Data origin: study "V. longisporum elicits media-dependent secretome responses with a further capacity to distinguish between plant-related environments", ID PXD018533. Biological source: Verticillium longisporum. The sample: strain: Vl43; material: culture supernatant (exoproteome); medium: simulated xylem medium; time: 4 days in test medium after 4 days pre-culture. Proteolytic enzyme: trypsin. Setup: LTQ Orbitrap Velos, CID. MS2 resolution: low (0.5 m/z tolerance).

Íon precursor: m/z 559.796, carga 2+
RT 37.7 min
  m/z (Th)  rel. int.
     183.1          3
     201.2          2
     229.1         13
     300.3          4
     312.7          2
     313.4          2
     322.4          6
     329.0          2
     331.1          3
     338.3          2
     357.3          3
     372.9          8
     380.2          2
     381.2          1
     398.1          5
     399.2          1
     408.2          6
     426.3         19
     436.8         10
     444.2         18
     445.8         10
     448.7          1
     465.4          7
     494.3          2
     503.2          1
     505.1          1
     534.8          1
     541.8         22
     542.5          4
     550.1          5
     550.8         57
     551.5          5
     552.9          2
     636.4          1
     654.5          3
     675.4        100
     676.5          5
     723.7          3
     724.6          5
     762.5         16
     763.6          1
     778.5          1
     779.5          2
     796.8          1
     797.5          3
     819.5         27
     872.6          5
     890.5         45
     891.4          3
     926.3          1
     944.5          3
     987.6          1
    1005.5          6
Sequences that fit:
#1 IDAGSPIE(me)FR | 90%
Modifications: methylation on E8 | Molecular formula: C50H79N13O16 | Monoisotopic mass: 1117.5768 Da | Matched intensity: 79% | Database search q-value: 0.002 | Measured neutral mass: 1117.577 Da
Peak identities:
322.4 y2
465.4 y3
675.4 y5
762.5 y6
819.5 y7
890.5 y8
445.8 y8++
1005.5 y9
229.1 b2
300.3 b3
357.3 b4
444.2 b5
654.5 b7
797.5 b8
944.5 b9
872.6 y8-H2O
436.8 y8-H2O++
426.3 b5-H2O
779.5 b8-H2O
201.2 a2
550.8 parent-H2O++
676.5 y5 isotope
763.6 y6 isotope
891.4 y8 isotope